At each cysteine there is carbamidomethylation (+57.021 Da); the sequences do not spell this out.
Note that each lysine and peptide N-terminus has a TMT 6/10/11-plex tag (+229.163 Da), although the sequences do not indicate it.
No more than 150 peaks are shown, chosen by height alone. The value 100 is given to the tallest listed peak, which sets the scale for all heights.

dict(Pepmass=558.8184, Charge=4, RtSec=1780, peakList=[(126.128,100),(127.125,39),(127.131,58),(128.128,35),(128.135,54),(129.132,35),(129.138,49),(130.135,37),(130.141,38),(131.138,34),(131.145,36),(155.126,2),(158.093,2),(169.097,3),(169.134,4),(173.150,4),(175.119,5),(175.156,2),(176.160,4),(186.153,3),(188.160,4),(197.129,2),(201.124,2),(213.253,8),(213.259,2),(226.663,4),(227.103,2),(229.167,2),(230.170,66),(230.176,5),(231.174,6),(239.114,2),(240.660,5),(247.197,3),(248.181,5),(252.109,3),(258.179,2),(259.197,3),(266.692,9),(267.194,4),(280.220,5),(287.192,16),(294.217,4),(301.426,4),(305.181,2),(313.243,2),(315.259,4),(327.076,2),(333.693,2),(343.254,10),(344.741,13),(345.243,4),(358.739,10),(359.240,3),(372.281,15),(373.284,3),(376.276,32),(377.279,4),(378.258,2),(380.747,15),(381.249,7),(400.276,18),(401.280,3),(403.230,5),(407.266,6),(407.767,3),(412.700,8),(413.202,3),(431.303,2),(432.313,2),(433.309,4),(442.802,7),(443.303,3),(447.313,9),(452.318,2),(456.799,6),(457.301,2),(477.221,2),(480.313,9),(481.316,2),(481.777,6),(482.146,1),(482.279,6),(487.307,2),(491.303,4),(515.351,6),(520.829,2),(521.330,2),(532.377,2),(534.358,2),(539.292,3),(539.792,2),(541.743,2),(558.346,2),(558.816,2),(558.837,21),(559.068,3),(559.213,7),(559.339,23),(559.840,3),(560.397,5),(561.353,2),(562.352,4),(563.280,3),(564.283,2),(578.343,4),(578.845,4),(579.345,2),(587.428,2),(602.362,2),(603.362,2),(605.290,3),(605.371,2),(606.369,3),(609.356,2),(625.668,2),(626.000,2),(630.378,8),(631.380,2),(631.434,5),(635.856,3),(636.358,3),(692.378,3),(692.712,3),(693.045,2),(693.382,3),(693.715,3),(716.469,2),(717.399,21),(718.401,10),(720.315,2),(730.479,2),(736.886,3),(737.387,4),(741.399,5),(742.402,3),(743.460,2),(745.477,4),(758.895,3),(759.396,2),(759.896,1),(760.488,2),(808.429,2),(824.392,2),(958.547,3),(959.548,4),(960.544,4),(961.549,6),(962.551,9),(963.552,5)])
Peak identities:
m/z 126.128: reporter ion
m/z 127.125: reporter ion
m/z 127.131: reporter ion
m/z 128.128: reporter ion
m/z 128.135: reporter ion
m/z 129.132: reporter ion
m/z 129.138: reporter ion
m/z 130.135: reporter ion
m/z 130.141: reporter ion
m/z 131.138: reporter ion
m/z 131.145: reporter ion
m/z 230.170: whole tag
m/z 231.174: whole tag M+1
m/z 258.179: y2-NH3++
m/z 266.692: y2++
m/z 267.194: y2++ M+1
m/z 294.217: b1++
m/z 358.739: b2++
m/z 359.240: b2++ M+1
m/z 376.276: y1
m/z 377.279: y1 M+1
m/z 380.747: y4++
m/z 381.249: y4++ M+1
m/z 407.266: b3++
m/z 407.767: b3++ M+1
m/z 456.799: b4++
m/z 457.301: b4++ M+1
m/z 481.777: y6++
m/z 482.279: y6++ M+1
m/z 515.351: y2-NH3
m/z 520.829: b5++
m/z 521.330: b5++ M+1
m/z 532.377: y2
m/z 539.292: y7++
m/z 539.792: y7++ M+1
m/z 558.816: prec++++
m/z 559.068: prec++++ M+1
m/z 578.343: b6++
m/z 578.845: b6++ M+1
m/z 579.345: b6++ M+2
m/z 587.428: b1
m/z 630.378: y3-NH3
m/z 631.380: y3-NH3 M+1
m/z 635.856: b7++
m/z 636.358: b7++ M+1
m/z 716.469: b2
m/z 736.886: b9++
m/z 737.387: b9++ M+1
m/z 743.460: y4-NH3
m/z 758.895: y11++
m/z 759.396: y11++ M+1
m/z 759.896: y11++ M+2
m/z 760.488: y4
m/z 962.551: y6
m/z 963.552: y6 M+1
Best match: KEPVQDDSDLDRK
Chance of being right: 99%
Theoretical neutral mass: 2231.2366 Da | Error: +3.5 ppm | Intensity explained: 65% | Source protein: Cytoplasmic dynein 1 intermediate chain 1 (Dync1i1, O88485) | Protein's organism: Mus musculus

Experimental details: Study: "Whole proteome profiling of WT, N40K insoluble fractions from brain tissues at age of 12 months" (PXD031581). This one is from Mus musculus. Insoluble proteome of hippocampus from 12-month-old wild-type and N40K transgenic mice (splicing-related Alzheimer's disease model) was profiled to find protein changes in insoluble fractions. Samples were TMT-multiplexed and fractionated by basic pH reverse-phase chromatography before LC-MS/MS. The sample: run type: fraction series; material: hippocampus; time: 12 months of age; extract: RIPA-insoluble fraction (8 M urea, 2% SDS); tmt mix: wild type and N40K transgenic; fraction: 35. Digestion was done with trypsin. Instrument = Q Exactive HF; fragmentation = HCD.